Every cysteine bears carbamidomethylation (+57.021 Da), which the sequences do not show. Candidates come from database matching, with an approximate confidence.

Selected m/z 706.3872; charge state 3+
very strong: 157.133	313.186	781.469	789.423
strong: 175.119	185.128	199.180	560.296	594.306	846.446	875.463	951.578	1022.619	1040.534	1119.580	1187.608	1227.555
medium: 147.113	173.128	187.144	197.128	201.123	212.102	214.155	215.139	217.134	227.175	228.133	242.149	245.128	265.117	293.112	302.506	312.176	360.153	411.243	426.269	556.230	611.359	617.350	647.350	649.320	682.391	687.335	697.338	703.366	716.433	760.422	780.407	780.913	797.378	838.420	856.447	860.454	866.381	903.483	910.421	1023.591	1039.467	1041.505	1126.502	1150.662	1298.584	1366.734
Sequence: ALQINPNSEQAGIGLSLVHR
Assignment confidence: 0.99
Elemental formula: C91H153N29O29
Monoisotopic mass: 2116.1389 Da
Share of listed intensity explained: 49%
Protein's organism: Nasonia vitripennis
Measured neutral mass: 2116.140 Da
Residues whose order the peaks leave open: A1-L2, P6-N7, S8-E9, G12-I13, G14-L15, S16-L17
Matched peaks: {"y1": 175.119, "y2": 312.176, "y3": 411.243, "y5": 611.359, "y7": 781.469, "y9": 951.578, "y10": 1022.619, "y11": 1150.662, "y13": 1366.734, "y15^2": 789.423, "y16^2": 846.446, "b2": 185.128, "b3": 313.186, "b4": 426.269, "y15-18^2": 780.407, "y15-17^2": 780.913, "a2": 157.133, "LS-28 internal": 173.128, "LS internal": 201.123, "NP internal": 212.102, "LQ-28 internal": 214.155, "IN internal": 228.133, "LQ internal": 242.149}
Probably co-isolated: LATSENFEELMK, charge 2, m/z 706.34; its peaks: y1 147.113, y5 649.320, y8 1039.467, y9 1126.502, y10 1227.555, y11 1298.584

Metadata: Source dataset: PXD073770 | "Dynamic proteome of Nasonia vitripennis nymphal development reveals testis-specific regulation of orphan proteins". Species of origin: Nasonia vitripennis. The sample was digested using trypsin. Recorded on Q Exactive HF.